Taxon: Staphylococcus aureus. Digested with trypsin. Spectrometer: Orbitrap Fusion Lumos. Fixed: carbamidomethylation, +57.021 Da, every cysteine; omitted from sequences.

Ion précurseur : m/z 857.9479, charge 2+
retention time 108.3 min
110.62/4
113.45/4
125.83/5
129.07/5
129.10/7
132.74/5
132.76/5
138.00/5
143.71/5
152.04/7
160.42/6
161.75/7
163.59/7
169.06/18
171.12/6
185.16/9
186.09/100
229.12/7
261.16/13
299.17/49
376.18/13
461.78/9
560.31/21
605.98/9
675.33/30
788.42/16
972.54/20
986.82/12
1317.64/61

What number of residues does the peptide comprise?
Number of residues: 16.

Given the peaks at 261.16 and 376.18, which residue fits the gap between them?
For a gap of 115.02, the match is aspartate (D), with residue mass 115.03.

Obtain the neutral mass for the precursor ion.
From (m/z − 1.00728) × 2 we get 1713.881 Da.

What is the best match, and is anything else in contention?
GQIVDETALIDALDNK
Estimated probability: 0.99

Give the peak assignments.
186.09 -> b2 | 1317.64 -> y12 | 299.17 -> b3 | 675.33 -> y6 | 560.31 -> y5 | 972.54 -> y9 | 169.06 -> b2-NH3 | 788.42 -> y7 | 261.16 -> y2 | 376.18 -> y3 | 229.12 -> internal ID | 129.10 -> y1-H2O